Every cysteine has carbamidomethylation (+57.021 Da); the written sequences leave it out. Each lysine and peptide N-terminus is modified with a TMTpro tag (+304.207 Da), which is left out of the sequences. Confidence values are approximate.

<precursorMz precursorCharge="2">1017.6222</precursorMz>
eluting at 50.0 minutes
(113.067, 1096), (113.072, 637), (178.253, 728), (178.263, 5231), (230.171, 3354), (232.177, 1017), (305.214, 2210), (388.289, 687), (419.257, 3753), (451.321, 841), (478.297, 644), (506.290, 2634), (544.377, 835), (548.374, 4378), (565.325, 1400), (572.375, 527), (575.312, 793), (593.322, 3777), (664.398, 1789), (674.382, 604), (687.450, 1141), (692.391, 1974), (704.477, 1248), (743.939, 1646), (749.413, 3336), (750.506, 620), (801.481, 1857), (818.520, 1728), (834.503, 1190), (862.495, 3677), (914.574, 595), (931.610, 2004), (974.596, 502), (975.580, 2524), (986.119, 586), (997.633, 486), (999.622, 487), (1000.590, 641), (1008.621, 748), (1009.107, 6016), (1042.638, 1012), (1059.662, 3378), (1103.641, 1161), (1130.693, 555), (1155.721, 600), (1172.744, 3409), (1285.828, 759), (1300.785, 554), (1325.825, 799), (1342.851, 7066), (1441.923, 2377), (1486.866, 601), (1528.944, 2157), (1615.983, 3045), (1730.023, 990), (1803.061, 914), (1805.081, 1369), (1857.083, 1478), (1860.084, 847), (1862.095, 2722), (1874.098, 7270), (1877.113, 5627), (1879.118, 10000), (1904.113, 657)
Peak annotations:
451.321	y1
548.374	y2
704.477	y3
818.520	y4
931.610	y5
1059.662	y6
1172.744	y7
1285.828	y8
1342.851	y9
1441.923	y10
1528.944	y11
1615.983	y12
419.257	b1
506.290	b2
593.322	b3
692.391	b4
749.413	b5
862.495	b6
975.580	b7
1103.641	b8
1486.866	b11
743.939	b11²⁺
687.450	y3-NH3
914.574	y5-NH3
1042.638	y6-NH3
1155.721	y7-NH3
1325.825	y9-NH3
575.312	b3-H2O
674.382	b4-H2O
478.297	a2
565.325	a3
664.398	a4
834.503	a6
1008.621	precursor-H2O²⁺
1009.107	precursor-NH3²⁺
305.214	tag ion
Possible sequences: {"NSSVGLIQLNRPK": 0.99}
PTMs: only the fixed ones
Molecular formula: C77[13C]14H158N22[15N]4O25
Calculated monoisotopic mass: 2033.2243 Da
Share of listed intensity explained: 60%
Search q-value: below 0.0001
Observed mass: 2033.230 Da
Order taken from the database: none

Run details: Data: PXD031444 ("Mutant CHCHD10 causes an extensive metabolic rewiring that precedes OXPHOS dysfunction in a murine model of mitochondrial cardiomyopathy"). The sample material stems from Mus musculus. Conditions of this sample: material: heart. Protein digestion was performed with trypsin. The spectra come from Orbitrap Fusion Lumos, and fragmentation was by HCD.